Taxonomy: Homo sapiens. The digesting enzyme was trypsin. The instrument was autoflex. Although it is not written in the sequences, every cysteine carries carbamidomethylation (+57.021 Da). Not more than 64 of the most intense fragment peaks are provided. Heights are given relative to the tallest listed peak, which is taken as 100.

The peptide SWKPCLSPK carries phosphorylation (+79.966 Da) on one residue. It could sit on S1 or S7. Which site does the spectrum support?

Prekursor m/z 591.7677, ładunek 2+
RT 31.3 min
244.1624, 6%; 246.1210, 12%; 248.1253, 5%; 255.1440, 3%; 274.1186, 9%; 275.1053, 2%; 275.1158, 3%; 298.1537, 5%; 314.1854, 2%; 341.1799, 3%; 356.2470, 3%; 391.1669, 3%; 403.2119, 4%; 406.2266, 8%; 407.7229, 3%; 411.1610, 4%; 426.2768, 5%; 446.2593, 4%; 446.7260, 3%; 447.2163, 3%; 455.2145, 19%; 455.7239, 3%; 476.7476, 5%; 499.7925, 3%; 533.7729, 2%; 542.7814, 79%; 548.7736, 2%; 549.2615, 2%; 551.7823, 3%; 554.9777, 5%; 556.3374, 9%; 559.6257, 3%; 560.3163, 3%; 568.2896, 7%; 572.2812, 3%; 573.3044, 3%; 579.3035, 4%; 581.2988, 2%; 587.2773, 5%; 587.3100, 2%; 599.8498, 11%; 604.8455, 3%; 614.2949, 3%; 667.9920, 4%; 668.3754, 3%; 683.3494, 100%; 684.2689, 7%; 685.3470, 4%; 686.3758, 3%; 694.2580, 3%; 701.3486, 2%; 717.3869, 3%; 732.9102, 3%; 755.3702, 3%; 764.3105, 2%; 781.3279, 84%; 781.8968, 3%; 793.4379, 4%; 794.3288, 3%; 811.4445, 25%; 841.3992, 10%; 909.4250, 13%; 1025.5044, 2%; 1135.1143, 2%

S7 is the modified position, so the peptide reads SWKPCLS(+79.97)PK. Evidence: y7++ at 455.2145, y6 at 781.3279 and y7 at 909.4250. Fits S7. Does not fit S1.

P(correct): 99%
Fragment ions:
244.1624	y2
411.1610	y3
684.2689	y5
781.3279	y6
391.1669	y6++
909.4250	y7
455.2145	y7++
274.1186	b2
426.2768	y4-H3PO4
683.3494	y6-H3PO4
764.3105	y6-NH3
811.4445	y7-H3PO4
406.2266	y7-H3PO4++
841.3992	b7-H3PO4
246.1210	a2
542.7814	parent-H3PO4++